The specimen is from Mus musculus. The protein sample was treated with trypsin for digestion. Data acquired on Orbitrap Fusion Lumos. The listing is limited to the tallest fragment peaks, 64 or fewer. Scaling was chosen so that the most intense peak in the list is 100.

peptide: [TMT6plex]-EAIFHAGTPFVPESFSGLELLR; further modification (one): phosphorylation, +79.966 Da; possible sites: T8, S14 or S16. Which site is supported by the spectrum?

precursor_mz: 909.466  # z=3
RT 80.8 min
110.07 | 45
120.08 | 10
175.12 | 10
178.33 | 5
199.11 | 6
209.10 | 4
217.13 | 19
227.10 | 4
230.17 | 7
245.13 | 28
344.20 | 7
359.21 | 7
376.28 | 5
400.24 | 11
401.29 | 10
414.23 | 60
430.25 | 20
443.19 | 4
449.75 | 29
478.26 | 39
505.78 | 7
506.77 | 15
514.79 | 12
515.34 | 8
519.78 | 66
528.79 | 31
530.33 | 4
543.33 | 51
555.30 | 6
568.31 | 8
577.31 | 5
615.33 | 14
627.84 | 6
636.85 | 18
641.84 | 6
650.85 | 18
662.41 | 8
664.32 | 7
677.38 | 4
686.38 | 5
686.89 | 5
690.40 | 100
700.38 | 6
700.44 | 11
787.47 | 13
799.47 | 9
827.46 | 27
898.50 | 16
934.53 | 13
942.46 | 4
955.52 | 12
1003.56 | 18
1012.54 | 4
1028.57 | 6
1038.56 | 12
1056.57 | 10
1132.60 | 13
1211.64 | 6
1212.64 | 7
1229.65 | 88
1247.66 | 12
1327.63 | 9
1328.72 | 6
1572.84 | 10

With the modification at S14, the peptide reads [TMT6plex]-EAIFHAGTPFVPES[Phospho]FSGLELLR. Localization to S14 is in line with y7+ at 787.47 and y8+ at 934.53; localization to S16 is not. On the basis of b8++ at 528.79, b10++ at 650.85 and b8+ at 1056.57, the site that fits is S14, not T8.

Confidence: almost certain
Matched peaks: 110.07 is Imm-H, 120.08 is Imm-F, 175.12 is y1+, 199.11 is internal TP, 209.10 is internal HA, 217.13 is internal PF-CO, 227.10 is internal PE, 230.17 is intact tag, 245.13 is internal PF, 344.20 is internal PFV, 359.21 is b1+, 401.29 is y3+, 414.23 is b5++, 430.25 is b2+, 449.75 is b6++, 478.26 is b7++, 515.34 is a3+, 519.78 is b8-H2O++, 528.79 is b8++, 530.33 is y4+, 543.33 is b3+, 568.31 is b9-H2O++, 577.31 is b9++, 615.33 is y11-H3PO4++, 641.84 is b10-H2O++, 650.85 is b10++, 662.41 is a4+, 664.32 is y11++, 690.40 is b4+, 700.38 is b11++, 700.44 is y6+, 787.47 is y7+, 799.47 is a5+, 827.46 is b5+, 898.50 is b6+, 934.53 is y8+, 955.52 is b7+, 1003.56 is y9-H3PO4+, 1028.57 is a8+, 1038.56 is b8-H2O+, 1056.57 is b8+, 1132.60 is y10-H3PO4+, 1229.65 is y11-H3PO4+, 1327.63 is y11+, 1328.72 is y12-H3PO4+, 1572.84 is y14-H3PO4+